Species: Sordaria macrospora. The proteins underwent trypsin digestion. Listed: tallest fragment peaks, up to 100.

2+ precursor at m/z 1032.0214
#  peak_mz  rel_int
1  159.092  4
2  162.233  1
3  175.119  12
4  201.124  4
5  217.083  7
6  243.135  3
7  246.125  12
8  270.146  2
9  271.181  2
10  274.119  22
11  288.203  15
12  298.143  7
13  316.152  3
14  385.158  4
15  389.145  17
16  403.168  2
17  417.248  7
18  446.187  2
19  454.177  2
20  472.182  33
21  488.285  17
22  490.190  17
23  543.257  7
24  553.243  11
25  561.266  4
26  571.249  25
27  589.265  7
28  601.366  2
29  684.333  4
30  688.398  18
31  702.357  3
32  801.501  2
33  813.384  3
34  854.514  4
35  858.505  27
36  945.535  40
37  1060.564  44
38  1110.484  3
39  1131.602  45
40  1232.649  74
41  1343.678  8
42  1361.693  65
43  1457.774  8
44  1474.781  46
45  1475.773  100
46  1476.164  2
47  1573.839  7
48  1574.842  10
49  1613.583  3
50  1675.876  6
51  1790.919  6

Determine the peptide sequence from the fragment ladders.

The precursor's neutral mass is 2062.028 Da, given m/z 1032.0214 and charge 2+.

y ions read from the C-terminal end; the starting point is water plus a proton (19.018):
y1 175.119: +156.101 = R
y2 288.203: +113.084 = L/I
y3 417.248: +129.045 = E
y4 488.285: +71.037 = A
y5 601.366: +113.081 = L/I
y6 688.398: +87.032 = S
y8 858.505: +170.107 = a mass that would fit A + V, or G + L/I
y9 945.535: +87.030 = S
y10 1060.564: +115.029 = D
y11 1131.602: +71.038 = A
y12 1232.649: +101.047 = T
y13 1361.693: +129.044 = E
y14 1474.781: +113.088 = L/I
y15 1573.839: +99.058 = V
Gap between the last y ion and the whole peptide (MH+): 489.20 = a gap that this step does not resolve

b ladder as read from the N-terminus, with a proton (1.007) as the base:
b2 274.119: +273.112 = a mass that would fit C(+57.02) + L/I, or S + W
b3 389.145: +115.026 = D
b4 490.190: +101.045 = T
b5 589.265: +99.075 = V

The steps fix [273.112 Da]DTVLETADS[170.107 Da]SLAELR, where a mass stands for residues that they leave open. L = Leu or Ile.

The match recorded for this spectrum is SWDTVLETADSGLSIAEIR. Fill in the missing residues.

273.112: SW, 273.111 by calculation
170.107: GL, 170.106 by calculation
Peptide mass: 2062.022 Da (calculated).

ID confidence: very high
Peak identities: 175.12 = y1, 288.20 = y2, 417.25 = y3, 488.29 = y4, 601.37 = y5, 688.40 = y6, 858.51 = y8, 945.54 = y9, 1060.56 = y10, 1131.60 = y11, 1232.65 = y12, 1361.69 = y13, 1474.78 = y14, 1573.84 = y15, 274.12 = b2, 389.15 = b3, 490.19 = b4, 589.27 = b5, 271.18 = y2-17, 1343.68 = y13-18, 472.18 = b4-18, 571.25 = b5-18, 684.33 = b6-18, 813.38 = b7-18, 246.13 = a2, 561.27 = a5, 201.12 = internal TV, 217.08 = internal DT, 243.14 = internal LE, 298.14 = internal DTV-18, 316.15 = internal DTV, 159.09 = Imm-W, 1574.84 = y15 iso1